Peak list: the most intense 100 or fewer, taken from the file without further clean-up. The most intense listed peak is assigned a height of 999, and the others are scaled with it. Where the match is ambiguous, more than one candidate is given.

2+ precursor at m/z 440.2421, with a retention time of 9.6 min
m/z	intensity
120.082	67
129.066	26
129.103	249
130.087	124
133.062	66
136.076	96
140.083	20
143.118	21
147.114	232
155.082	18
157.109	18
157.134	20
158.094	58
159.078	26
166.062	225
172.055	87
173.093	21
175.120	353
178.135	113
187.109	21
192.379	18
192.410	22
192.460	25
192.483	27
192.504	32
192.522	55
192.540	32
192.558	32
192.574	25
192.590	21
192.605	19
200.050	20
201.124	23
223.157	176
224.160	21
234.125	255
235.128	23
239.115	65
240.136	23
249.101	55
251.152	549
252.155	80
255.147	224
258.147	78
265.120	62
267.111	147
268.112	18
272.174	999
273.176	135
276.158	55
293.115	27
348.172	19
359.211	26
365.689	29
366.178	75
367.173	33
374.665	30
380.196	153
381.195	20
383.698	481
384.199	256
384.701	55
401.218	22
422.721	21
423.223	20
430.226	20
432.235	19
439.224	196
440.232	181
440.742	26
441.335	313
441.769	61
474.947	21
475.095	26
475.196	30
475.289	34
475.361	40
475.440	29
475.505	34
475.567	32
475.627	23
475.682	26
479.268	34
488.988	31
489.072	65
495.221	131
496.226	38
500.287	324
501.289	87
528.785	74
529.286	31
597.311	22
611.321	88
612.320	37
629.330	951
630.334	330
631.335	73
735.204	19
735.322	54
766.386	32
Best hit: LHEVEPR
Estimated probability: 99%
Chemical formula: C38H62N12O12 | Monoisotopic mass: 878.4610 Da | Matched intensity: 61% | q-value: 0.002 | Source protein: DNA repair endonuclease XPF (ERCC4, Q92889) | Organism: Homo sapiens | Termini: one end was not made by the enzyme | Residues whose order the peaks leave open: none
Assignments: y1 = 175.120 | y2 = 272.174 | y3 = 401.218 | y4 = 500.287 | y5 = 629.330 | y6 = 766.386 | y6^2+ = 383.698 | b2 = 251.152 | b3 = 380.196 | b4 = 479.268 | b4^2+ = 240.136 | y1-H2O = 157.109 | y1-NH3 = 158.094 | y2-NH3 = 255.147 | y5-H2O = 611.321 | a2 = 223.157 | int(HE-CO) = 239.115 | int(HE-H2O) = 249.101 | int(HE) = 267.111 | int(HEV-H2O) = 348.172 | int(HEV) = 366.178 | int(HEVE) = 495.221 | a2 isotope = 224.160 | b2 isotope = 252.155 | int(HE) isotope = 268.112 | y2 isotope = 273.176 | y6^2+ isotope = 384.199 | y6^2+ 2nd isotope = 384.701 | int(HEVE) isotope = 496.226 | y4 isotope = 501.289 | y5-H2O isotope = 612.320 | y5 isotope = 630.334 | y5 2nd isotope = 631.335

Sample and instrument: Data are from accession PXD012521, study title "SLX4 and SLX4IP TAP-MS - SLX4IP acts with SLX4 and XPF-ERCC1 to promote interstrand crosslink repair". The sample analysed here came from Homo sapiens. Sample details: strain: HEK293T; material: cells; treatment: mitomycin C; dose: 100 ng/ml; time: 24 h; extract: tandem affinity purification (streptavidin and S-protein beads). Proteins were subjected to digestion with trypsin. Setup: Q Exactive, HCD.